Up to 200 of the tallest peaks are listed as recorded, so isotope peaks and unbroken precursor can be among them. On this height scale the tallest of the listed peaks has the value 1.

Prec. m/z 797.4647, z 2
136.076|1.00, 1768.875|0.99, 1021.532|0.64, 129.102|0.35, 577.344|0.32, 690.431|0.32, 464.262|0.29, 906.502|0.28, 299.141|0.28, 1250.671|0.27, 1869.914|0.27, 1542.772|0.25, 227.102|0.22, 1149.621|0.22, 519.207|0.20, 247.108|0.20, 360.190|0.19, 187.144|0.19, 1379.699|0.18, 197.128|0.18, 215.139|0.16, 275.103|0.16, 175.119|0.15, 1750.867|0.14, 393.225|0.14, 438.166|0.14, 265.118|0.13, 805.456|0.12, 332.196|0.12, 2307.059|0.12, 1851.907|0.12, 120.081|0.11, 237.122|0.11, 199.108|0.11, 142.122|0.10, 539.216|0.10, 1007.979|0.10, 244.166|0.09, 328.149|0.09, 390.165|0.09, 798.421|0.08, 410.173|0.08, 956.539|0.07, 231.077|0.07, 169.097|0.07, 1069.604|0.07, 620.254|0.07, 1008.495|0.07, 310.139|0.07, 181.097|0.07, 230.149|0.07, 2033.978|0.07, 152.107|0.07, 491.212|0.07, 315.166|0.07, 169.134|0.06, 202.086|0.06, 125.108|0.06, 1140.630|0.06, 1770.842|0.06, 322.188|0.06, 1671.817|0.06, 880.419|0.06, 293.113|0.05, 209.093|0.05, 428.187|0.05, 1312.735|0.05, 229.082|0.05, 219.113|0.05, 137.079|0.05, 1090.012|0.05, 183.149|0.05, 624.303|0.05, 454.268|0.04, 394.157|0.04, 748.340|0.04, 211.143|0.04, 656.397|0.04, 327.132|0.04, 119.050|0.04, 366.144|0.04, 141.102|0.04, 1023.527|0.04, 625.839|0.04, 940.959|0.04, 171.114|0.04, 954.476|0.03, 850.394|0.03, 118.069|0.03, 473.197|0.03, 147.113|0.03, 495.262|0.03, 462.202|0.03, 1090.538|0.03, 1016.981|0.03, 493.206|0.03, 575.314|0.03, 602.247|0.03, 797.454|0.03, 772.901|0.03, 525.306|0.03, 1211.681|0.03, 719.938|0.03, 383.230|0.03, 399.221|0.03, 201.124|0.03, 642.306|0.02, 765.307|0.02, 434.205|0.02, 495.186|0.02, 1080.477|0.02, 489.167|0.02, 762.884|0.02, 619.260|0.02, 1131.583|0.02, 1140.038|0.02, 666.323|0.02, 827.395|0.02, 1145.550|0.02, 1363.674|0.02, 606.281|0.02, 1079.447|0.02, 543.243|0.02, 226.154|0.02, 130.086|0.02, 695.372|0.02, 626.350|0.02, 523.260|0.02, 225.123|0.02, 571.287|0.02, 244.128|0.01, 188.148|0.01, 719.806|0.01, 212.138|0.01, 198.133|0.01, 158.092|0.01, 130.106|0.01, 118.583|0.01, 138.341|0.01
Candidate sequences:
1. APITAALTQAGLLEPK	90%
Modified residues: none
Chemical formula: C72H124N18O22
Theoretical neutral mass: 1592.9138 Da
Intensity explained: 7%
Protein match: assimilatory sulfite reductase (ferredoxin) (LOC100821707, A0A2K2D9J6)
Protein positions: 547-562
What each peak is: 129.102 y1-H2O, 130.086 y1-NH3, 130.106 y1-H2O isotope, 141.102 a2, 147.113 y1, 169.097 b2, 226.154 y2-H2O, 244.166 y2, 383.230 b4, 454.268 b5, 525.306 b6, 656.397 y6, 956.539 y9, 1211.681 y12, 1312.735 y13

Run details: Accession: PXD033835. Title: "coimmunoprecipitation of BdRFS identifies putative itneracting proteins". Source species: Brachypodium distachyon. Sample conditions: material: leaf; health: healthy; extract: co-immunoprecipitation eluate, in-gel trypsin digest. Proteins were subjected to digestion with trypsin. Instrument used: Q Exactive HF. These are deconvoluted peaks, so an ion of higher charge, the precursor included, can appear at its 1+ m/z.